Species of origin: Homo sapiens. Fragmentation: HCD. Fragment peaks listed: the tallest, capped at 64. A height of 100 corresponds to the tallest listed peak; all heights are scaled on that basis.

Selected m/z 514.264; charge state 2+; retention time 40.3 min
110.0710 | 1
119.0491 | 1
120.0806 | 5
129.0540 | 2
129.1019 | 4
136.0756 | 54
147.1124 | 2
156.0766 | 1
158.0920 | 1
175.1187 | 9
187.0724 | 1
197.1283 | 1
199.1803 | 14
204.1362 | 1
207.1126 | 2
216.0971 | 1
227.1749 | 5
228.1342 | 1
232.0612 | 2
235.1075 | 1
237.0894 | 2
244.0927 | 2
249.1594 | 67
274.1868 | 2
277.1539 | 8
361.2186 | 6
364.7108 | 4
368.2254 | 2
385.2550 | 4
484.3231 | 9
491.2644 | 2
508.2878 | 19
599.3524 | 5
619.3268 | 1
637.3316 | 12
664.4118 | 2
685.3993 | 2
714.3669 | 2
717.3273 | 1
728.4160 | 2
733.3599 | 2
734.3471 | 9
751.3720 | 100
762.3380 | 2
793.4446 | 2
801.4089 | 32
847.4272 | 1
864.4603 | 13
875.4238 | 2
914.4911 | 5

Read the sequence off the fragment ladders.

The neutral mass of the precursor (m/z 514.264, 2+) is 1026.513 Da.

y series, reading in from the C-terminus, initial value water plus a proton (19.018):
y1 175.1187: +156.1009 = R
y2 274.1868: +99.0681 = V
y3 361.2186: +87.0318 = S
y4 508.2878: +147.0692 = F
y5 637.3316: +129.0438 = E
y6 751.3720: +114.0404 = N
y7 864.4603: +113.0883 = L/I
From: last y ion; to: whole peptide (MH+); difference: 163.06 = Y

Matched to YINEFSVR, 1026.513 Da calc. Caveat: nothing in these steps tells L from I.

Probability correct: 0.99
What each peak is: {"imm. F": 120.08, "imm. Y": 136.08, "y1-NH3": 158.09, "y1": 175.12, "int. FS-CO": 207.11, "int. NE-CO": 216.10, "int. IN": 228.13, "int. FS": 235.11, "int. NE": 244.09, "a2": 249.16, "y2": 274.19, "b2": 277.15, "y3": 361.22, "y4-NH3": 491.26, "y4": 508.29, "y5": 637.33, "y6-H2O": 733.36, "y6-NH3": 734.35, "y6": 751.37, "y7-NH3": 847.43, "y7": 864.46}